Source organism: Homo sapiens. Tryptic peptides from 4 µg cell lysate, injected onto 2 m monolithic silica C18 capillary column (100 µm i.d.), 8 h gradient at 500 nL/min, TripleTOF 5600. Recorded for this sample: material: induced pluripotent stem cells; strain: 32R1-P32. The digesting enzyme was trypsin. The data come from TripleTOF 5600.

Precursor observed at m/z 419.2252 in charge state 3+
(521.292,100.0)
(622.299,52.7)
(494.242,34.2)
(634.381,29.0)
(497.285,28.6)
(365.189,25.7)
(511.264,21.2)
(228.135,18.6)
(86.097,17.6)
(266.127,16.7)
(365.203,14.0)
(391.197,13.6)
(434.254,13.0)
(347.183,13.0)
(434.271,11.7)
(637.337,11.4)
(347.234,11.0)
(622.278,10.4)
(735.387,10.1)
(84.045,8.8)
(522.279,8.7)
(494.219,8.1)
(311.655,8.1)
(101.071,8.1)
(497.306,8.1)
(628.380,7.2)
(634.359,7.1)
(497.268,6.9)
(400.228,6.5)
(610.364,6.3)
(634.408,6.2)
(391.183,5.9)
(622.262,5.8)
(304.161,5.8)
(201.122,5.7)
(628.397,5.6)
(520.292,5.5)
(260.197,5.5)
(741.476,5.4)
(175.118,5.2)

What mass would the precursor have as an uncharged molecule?
1254.654 Da, from (m/z − 1.00728) × 3.

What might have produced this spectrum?
HQVEQLSSSLK
Confidence: 99%

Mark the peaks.
84.045 E-H2O immonium, 86.097 L/I immonium, 101.071 Q immonium, 228.135 QV internal, 260.197 y2, 266.127 b2, 311.655 b5²⁺, 347.183 b3-H2O, 347.234 y3, 365.189 b3, 434.254 y4, 494.242 b4, 521.292 y5, 622.299 b5, 634.381 y6, 735.387 b6

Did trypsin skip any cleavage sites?
Count: 0.